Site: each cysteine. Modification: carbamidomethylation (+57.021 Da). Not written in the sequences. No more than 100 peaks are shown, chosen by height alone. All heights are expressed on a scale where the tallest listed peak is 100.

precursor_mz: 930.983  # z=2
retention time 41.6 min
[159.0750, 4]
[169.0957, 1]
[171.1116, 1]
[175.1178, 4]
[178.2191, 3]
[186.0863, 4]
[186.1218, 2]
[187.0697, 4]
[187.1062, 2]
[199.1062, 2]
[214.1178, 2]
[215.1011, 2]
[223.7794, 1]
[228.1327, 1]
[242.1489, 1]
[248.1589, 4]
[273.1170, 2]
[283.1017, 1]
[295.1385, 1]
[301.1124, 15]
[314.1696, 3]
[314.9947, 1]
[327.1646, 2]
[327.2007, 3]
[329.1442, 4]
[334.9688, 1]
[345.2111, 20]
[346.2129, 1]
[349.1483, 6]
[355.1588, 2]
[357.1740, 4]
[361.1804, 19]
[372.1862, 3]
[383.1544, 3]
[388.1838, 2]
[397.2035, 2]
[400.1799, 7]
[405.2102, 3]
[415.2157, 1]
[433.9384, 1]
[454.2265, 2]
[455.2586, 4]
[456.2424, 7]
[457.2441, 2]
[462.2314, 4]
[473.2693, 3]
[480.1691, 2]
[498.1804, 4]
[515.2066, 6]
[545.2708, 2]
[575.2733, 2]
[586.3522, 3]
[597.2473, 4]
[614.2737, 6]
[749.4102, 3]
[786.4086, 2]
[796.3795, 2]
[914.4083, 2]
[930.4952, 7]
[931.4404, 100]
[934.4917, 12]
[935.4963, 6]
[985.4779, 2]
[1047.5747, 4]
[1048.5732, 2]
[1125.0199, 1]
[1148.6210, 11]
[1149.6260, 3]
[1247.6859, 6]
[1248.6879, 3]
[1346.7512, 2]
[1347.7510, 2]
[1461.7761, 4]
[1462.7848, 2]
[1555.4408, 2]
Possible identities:
  DANVDVVTIGQYLQPTK [0.99]
Molecular formula: C82H133N21O28
Calculated monoisotopic mass: 1859.9629 Da
From protein: Lipoyl synthase (lipA, A5FNF9)
Position in protein: 226-242
Order not shown by the fragments: D1-A2, G10-Q11, T16-K17
Fragment matches:
mz,ion
345.2111,y3
301.1124,b3
934.4917,y8
1148.6210,y10
456.2424,y4-NH3
400.1799,b4
1247.6859,y11
614.2737,b6
515.2066,b5
349.1483,internal GQY
935.4963,y8 isotope
455.2586,y4-H2O
329.1442,internal NVD
187.0697,b2
498.1804,b5-NH3
1047.5747,y9
462.2314,internal IGQY
159.0750,a2
186.0863,internal AN
1461.7761,y13
597.2473,b6-NH3
248.1589,y2
327.2007,y3-H2O
1149.6260,y10 isotope
473.2693,y4
383.1544,b4-NH3
372.1862,a4
314.1696,internal VDV
749.4102,y6
586.3522,y5
1248.6879,y11 isotope
405.2102,internal QYL
1048.5732,y9 isotope
214.1178,internal NV
186.1218,internal NV-CO
1462.7848,y13 isotope
1346.7512,y12
215.1011,internal VD
457.2441,y4-NH3 isotope
273.1170,a3
1347.7510,y12 isotope
796.3795,b8-H2O
327.1646,internal QPT
187.1062,internal VD-CO
199.1062,internal PT
346.2129,y3 isotope
283.1017,b3-H2O
415.2157,internal DVVT
171.1116,internal IG
242.1489,internal LQ

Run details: The sample under study is from Flavobacterium johnsoniae UW101. Sample details: strain: UW101; material: soluble fraction; extract: SDS-PAGE gel bands, trypsin digest. Enzymatic digestion was performed using trypsin. Instrument for these spectra: Orbitrap Fusion Lumos.